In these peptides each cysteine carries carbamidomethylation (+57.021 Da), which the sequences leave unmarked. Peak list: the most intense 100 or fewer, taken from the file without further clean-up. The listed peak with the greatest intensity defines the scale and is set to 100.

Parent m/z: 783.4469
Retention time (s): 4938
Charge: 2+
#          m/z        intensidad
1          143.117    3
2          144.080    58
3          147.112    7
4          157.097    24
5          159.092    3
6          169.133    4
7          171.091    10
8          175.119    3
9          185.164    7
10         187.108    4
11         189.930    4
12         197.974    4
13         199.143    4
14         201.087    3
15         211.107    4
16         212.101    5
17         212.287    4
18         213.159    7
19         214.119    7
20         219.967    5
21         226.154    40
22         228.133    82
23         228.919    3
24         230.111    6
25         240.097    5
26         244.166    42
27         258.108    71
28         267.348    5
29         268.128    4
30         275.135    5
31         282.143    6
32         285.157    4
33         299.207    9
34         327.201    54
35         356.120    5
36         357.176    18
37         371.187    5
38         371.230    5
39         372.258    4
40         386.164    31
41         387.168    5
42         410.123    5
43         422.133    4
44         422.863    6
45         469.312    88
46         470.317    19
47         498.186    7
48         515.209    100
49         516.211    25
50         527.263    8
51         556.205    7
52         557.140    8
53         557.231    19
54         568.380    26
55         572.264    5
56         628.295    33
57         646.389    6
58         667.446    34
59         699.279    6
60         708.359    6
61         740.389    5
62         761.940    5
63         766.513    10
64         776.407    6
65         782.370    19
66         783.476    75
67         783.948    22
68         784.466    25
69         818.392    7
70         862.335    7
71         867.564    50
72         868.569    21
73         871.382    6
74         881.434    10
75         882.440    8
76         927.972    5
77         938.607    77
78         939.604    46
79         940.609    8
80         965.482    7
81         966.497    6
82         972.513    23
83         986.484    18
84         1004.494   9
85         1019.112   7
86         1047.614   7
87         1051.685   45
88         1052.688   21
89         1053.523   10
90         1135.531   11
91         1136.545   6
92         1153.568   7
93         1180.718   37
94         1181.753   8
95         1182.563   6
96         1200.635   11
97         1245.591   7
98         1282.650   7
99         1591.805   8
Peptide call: [+43.0058]-DVQEIATVVVPKPK (confidence 0.99)
Mods: carbamylation on the N-terminus
Precursor error: -2.0 ppm
Matched intensity: 59%
Bond coverage: 12 of 13
Source protein: Protein LLP homolog (LLPH, Q9BRT6)
Residues: 43-56
Organism: Homo sapiens
Residues whose order the peaks leave open: D1-V2
Identified fragments:
| m/z | ion |
|---|---|
| 147.112 | y1+ |
| 244.166 | y2+ |
| 372.258 | y3+ |
| 469.312 | y4+ |
| 568.380 | y5+ |
| 667.446 | y6+ |
| 766.513 | y7+ |
| 867.564 | y8+ |
| 938.607 | y9+ |
| 1051.685 | y10+ |
| 1180.718 | y11+ |
| 258.108 | b2+ |
| 386.164 | b3+ |
| 515.209 | b4+ |
| 628.295 | b5+ |
| 226.154 | y2-H2O+ |
| 646.389 | y12-NH3++ |
| 240.097 | b2-H2O+ |
| 498.186 | b4-NH3+ |
| 881.434 | b8-H2O+ |
| 230.111 | a2+ |
| 199.143 | VV internal |
| 228.133 | VQ internal |
| 357.176 | VQE internal |
| 371.230 | ATVV internal |
| 387.168 | b3+ M+1 |
| 470.317 | y4+ M+1 |
| 516.211 | b4+ M+1 |
| 868.569 | y8+ M+1 |
| 882.440 | b8-H2O+ M+1 |
| 939.604 | y9+ M+1 |
| 940.609 | y9+ M+2 |
| 1052.688 | y10+ M+1 |

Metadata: This sample is of Homo sapiens origin. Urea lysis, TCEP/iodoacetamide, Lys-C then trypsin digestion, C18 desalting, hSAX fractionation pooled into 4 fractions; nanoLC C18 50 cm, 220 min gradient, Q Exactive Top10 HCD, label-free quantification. Experimental condition: strain: NB4; material: cells; medium: RPMI-1640; method: label-free nanoLC-MS/MS, Q Exactive, Top10 HCD. Protein digestion was performed with trypsin. Fragmentation mode: HCD.